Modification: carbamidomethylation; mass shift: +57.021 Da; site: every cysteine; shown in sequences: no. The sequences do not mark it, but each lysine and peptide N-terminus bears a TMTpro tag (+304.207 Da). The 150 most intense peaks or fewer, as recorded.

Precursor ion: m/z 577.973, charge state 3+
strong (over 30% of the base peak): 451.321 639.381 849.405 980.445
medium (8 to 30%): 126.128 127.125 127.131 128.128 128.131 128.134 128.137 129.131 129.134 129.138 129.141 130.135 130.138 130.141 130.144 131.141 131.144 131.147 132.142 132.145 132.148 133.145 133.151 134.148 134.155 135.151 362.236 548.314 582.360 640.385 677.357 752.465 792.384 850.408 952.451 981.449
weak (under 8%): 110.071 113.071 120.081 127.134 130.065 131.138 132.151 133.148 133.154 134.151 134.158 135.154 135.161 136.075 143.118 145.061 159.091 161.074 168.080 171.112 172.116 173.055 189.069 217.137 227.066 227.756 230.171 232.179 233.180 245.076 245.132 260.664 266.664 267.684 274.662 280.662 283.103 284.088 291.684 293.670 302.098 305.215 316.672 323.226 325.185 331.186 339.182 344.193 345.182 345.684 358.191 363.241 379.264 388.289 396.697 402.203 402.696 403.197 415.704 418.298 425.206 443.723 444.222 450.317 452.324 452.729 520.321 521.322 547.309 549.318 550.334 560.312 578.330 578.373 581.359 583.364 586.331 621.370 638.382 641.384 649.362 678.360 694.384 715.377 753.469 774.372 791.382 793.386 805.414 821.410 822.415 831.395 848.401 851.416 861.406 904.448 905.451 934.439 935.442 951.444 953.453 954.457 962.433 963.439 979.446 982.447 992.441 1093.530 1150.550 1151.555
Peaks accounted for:
m/z 451.321: y1
m/z 582.360: y2
m/z 291.684: y2 2+
m/z 639.381: y3
m/z 752.465: y4
m/z 362.236: b1
m/z 548.314: b2
m/z 677.357: b3
m/z 792.384: b4
m/z 849.405: b5
m/z 980.445: b6
m/z 1093.530: b7
m/z 1150.550: b8
m/z 621.370: y3-H2O
m/z 774.372: b4-H2O
m/z 831.395: b5-H2O
m/z 962.433: b6-H2O
m/z 520.321: a2
m/z 649.362: a3
m/z 821.410: a5
m/z 952.451: a6
m/z 143.118: int LG-CO
m/z 145.061: int DG-CO
m/z 161.074: int GM-CO
m/z 171.112: int LG
m/z 173.055: int DG
m/z 189.069: int GM
m/z 217.137: int ML-CO
m/z 227.066: int ED-H2O
m/z 245.076: int ED
m/z 245.132: int ML
m/z 284.088: int EDG-H2O
m/z 302.098: int EDG
m/z 159.091: immonium W
m/z 305.215: tag ion
m/z 126.128: tag reporter
m/z 127.125: tag reporter
m/z 127.131: tag reporter
m/z 127.134: tag reporter
m/z 128.128: tag reporter
m/z 128.131: tag reporter
m/z 128.134: tag reporter
m/z 128.137: tag reporter
m/z 129.131: tag reporter
m/z 129.134: tag reporter
m/z 129.138: tag reporter
m/z 129.141: tag reporter
m/z 130.135: tag reporter
m/z 130.138: tag reporter
m/z 130.141: tag reporter
m/z 130.144: tag reporter
m/z 131.138: tag reporter
m/z 131.141: tag reporter
m/z 131.144: tag reporter
m/z 131.147: tag reporter
m/z 132.142: tag reporter
m/z 132.145: tag reporter
m/z 132.148: tag reporter
m/z 132.151: tag reporter
m/z 133.145: tag reporter
m/z 133.148: tag reporter
m/z 133.151: tag reporter
m/z 133.154: tag reporter
m/z 134.148: tag reporter
m/z 134.151: tag reporter
m/z 134.155: tag reporter
m/z 134.158: tag reporter
m/z 135.151: tag reporter
m/z 135.154: tag reporter
m/z 135.161: tag reporter
m/z 363.241: b1 iso1
m/z 452.324: y1 iso1
m/z 521.322: a2 iso1
m/z 549.318: b2 iso1
m/z 583.364: y2 iso1
m/z 640.385: y3 iso1
m/z 641.384: y3 iso2
m/z 678.360: b3 iso1
m/z 753.469: y4 iso1
m/z 793.386: b4 iso1
m/z 822.415: a5 iso1
m/z 850.408: b5 iso1
m/z 851.416: b5 iso2
m/z 953.453: a6 iso1
m/z 954.457: a6 iso2
m/z 963.439: b6-H2O iso1
m/z 981.449: b6 iso1
m/z 982.447: b6 iso2
m/z 1151.555: b8 iso1
Sequence: GWEDGMLGMK [0.99]
Formula: C64[13C]14H124N14[15N]4O21S2 | Calculated mass: 1730.8981 Da | Matched intensity: 88% | Bond coverage: 9 of 9 | Observed mass: 1730.897 Da | Order not fixed by the main ion series: none

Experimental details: The sample analysed here came from Homo sapiens. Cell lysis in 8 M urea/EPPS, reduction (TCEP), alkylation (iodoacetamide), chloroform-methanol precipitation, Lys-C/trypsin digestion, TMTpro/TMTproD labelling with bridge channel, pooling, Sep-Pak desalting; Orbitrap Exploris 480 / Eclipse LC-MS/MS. Sample details: material: cells. Digestion protease: trypsin. These are HCD spectra.